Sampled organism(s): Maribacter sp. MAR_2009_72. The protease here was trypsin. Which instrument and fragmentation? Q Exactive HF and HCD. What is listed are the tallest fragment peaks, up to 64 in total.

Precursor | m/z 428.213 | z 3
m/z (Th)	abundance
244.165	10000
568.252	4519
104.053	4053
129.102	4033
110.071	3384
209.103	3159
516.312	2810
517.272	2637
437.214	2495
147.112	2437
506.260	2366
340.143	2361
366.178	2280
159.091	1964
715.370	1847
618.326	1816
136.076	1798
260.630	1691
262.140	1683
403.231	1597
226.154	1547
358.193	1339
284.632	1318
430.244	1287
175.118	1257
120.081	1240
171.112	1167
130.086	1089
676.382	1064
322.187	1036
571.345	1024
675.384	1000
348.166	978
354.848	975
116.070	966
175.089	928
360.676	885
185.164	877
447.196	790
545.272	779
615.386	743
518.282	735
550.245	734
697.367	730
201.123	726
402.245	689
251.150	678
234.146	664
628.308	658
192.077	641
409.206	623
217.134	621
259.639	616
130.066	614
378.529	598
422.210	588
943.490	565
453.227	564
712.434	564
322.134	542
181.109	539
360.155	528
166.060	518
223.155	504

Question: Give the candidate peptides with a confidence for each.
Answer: MAHLDPTSWPK
How sure: confident, 99%
Other possibilities: none

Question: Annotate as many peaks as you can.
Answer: 104.053 (Imm-M); 110.071 (Imm-H); 129.102 (y1-H2O+); 130.086 (y1-NH3+); 147.112 (y1+); 159.091 (Imm-W); 175.089 (a2+); 181.109 (int(AH-CO)); 209.103 (int(AH)); 223.155 (int(HL-CO)); 226.154 (y2-H2O+); 244.165 (y2+); 251.150 (int(HL)); 284.632 (b5++); 322.134 (b3-H2O+); 322.187 (int(AHL)); 340.143 (b3+); 358.193 (y6++); 366.178 (int(HLD)); 422.210 (parent-H2O+++); 430.244 (y3+); 437.214 (int(AHLD)); 453.227 (b4+); 517.272 (y4+); 550.245 (b5-H2O+); 568.252 (b5+); 618.326 (y5+); 697.367 (y6-H2O+); 715.370 (y6+); 943.490 (y8+)

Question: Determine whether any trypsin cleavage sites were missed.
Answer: No site was missed.

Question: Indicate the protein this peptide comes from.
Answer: Small ribosomal subunit protein uS2 (rpsB, A0A1H4MRI2, Maribacter dokdonensis), residues 342 to 352; number of other genes with the same peptide: 1.

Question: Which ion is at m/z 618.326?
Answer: The ion observed at m/z 618.326 is y5+. It represents the last 5 residues (TSWPK), charge 1+.